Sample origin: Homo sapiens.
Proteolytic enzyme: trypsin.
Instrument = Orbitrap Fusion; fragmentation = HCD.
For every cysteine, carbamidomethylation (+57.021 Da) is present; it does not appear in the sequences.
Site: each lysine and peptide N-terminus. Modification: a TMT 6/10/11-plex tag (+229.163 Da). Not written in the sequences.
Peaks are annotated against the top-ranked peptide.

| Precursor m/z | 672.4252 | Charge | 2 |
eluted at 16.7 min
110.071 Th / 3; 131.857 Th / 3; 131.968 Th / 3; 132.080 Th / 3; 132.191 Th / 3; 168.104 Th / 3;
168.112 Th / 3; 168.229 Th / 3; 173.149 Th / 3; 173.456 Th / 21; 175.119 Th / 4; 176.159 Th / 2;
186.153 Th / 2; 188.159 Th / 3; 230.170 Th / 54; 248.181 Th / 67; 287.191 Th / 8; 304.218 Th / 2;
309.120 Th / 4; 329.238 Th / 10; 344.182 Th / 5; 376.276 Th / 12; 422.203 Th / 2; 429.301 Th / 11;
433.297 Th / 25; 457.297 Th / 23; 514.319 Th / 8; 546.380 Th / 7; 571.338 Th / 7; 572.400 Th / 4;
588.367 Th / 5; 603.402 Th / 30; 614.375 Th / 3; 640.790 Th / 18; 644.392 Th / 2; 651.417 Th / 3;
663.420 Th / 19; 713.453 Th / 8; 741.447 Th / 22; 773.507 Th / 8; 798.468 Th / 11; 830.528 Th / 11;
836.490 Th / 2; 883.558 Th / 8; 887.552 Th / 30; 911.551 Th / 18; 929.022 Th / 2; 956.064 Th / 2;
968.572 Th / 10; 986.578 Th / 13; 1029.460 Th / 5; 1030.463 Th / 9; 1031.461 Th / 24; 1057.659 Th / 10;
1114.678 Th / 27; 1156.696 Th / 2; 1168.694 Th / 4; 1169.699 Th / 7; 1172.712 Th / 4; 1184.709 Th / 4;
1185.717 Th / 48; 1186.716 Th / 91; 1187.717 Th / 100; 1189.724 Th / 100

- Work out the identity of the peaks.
  y1 +K	376.276
y2 +G	433.297
y3 +L	546.380
y5 +VQ	773.507
y6 +G	830.528
y7 +G	887.552
b3 +IGG	457.297
b4 +G	514.319
b5 +G	571.338
b7 +VQ	798.468
b8 +L	911.551
b9 +G	968.572
a3	429.301
a8	883.558
precursor-H2O 2+	663.420
intact tag	230.170

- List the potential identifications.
  IGGGGVQLGK (90%); GIGGGVQLGK (10%)
These differ by one swap of neighbours.

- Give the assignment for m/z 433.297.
  Ion: y2. m/z: 433.297. Corresponds to the last 2 residues (GK), charge 1+.

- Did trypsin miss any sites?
  No.

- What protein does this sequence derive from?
  Desmocollin-2 (DSC2, Q02487), residues 685 to 694.

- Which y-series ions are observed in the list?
  y1, y2, y3, y5, y6 and y7.